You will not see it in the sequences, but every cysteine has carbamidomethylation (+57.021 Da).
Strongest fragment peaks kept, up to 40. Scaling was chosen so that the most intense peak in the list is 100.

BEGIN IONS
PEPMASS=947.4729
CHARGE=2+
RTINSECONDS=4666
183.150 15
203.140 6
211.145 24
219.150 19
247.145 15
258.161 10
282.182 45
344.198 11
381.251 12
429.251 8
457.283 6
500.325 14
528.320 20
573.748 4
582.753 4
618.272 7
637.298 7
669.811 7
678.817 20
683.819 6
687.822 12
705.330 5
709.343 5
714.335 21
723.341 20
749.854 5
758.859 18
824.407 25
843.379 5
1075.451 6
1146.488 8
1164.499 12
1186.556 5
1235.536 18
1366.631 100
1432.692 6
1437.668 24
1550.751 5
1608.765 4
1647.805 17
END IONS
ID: VFPLAPCSRSTSESTAAL (probable)
Formula: C81H132N22O28S
Monoisotopic mass: 1892.9302 Da
Precursor error: +0.5 ppm
Intensity explained: 63%
Bonds covered: 6 of 17
Neutral mass: 1892.931 Da
Residues the ladder does not order: V1-F2, P6-E13, S14-A16, A17-L18
What each peak is: 1366.631 y13, 282.182 internal PLA, 824.407 y16^2, 211.145 internal PL, 1437.668 y14, 528.320 b5, 219.150 a2, 1647.805 y16, 183.150 internal PL-28, 247.145 b2, 500.325 a5, 344.198 b3, 429.251 internal FPLA, 683.819 y13^2, 1432.692 b13, 457.283 b4, 203.140 y2, 1550.751 y15

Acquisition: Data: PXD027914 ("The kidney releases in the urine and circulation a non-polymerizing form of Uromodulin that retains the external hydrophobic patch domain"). The sample originates from Homo sapiens. Sample details: method: Orbitrap Fusion Lumos, chymotrypsin digest, EThcD. Digestion of the proteins employed chymotrypsin. Fragmentation was done with HCD.